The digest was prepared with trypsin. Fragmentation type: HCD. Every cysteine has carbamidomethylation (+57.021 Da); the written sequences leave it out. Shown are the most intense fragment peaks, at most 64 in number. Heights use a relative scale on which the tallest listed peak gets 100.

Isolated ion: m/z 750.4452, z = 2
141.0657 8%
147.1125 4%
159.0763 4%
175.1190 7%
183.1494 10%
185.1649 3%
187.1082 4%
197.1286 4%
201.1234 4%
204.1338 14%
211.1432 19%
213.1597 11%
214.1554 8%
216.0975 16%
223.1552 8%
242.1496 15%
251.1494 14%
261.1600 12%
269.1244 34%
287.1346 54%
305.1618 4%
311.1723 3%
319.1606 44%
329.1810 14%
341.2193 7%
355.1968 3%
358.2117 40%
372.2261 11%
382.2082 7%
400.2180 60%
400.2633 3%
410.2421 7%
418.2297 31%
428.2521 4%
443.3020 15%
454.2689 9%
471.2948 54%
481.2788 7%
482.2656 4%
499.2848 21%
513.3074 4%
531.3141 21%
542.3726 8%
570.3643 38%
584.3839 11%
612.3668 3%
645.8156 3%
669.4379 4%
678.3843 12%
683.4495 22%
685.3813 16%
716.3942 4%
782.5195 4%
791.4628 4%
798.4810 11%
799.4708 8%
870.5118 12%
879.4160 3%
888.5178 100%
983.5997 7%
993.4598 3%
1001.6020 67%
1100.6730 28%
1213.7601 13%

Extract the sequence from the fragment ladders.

Precursor: m/z 750.4452; charge: 2+; neutral mass: 1498.876 Da.

y ions: C-terminus first, starting mass water plus a proton (19.018):
y1 147.1125: +128.0947 = K
y2 204.1338: +57.0213 = G
y3 319.1606: +115.0268 = D
y4 418.2297: +99.0691 = V
y5 531.3141: +113.0844 = L/I
y6 678.3843: +147.0702 = F
y7 791.4628: +113.0785 = L/I
y8 888.5178: +97.0550 = P
y9 1001.6020: +113.0842 = L/I
y10 1100.6730: +99.0710 = V
y11 1213.7601: +113.0871 = L/I
Beyond the last y ion, up to the whole peptide (MH+): 286.12 = a gap that this step does not resolve

Reading the b ions from the N-terminus, with a proton (1.007) as the start:
b2 159.0763: +158.0690 = a gap that fits A + S, or G + T (order open)
b3 287.1346: +128.0583 = Q
b4 400.2180: +113.0834 = L/I
b5 499.2848: +99.0668 = V
b6 612.3668: +113.0820 = L/I

Reading, N- to C-terminus: <158.0690>QLVLPLFLVDGK (unresolved stretches are given as masses). L is written for L/I.

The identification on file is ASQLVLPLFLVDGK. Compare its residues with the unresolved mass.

AS accounts for the 158.0690 gap (calc. 158.069).
Calculated mass 1498.876 Da; observed 1498.876 Da.

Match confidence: 99%
Annotation:
ion	m/z
b2-H2O	141.0657
y1	147.1125
b2	159.0763
internal LP-CO	183.1494
internal LV-CO	185.1649
y2-NH3	187.1082
y2	204.1338
internal LP	211.1432
internal LV	213.1597
internal QL-CO	214.1554
internal SQ	216.0975
internal QL	242.1496
internal LF	261.1600
b3-H2O	269.1244
b3	287.1346
internal SQL-H2O	311.1723
y3	319.1606
internal SQL	329.1810
internal QLV	341.2193
internal PLF	358.2117
a4	372.2261
b4-H2O	382.2082
b4	400.2180
y4	418.2297
internal SQLV	428.2521
a5	471.2948
b5-H2O	481.2788
b5-NH3	482.2656
b5	499.2848
y5-H2O	513.3074
y5	531.3141
internal PLFLV	570.3643
b6	612.3668
y6	678.3843
y7	791.4628
y8-H2O	870.5118
y8	888.5178
y9-H2O	983.5997
y9	1001.6020
y10	1100.6730
y11	1213.7601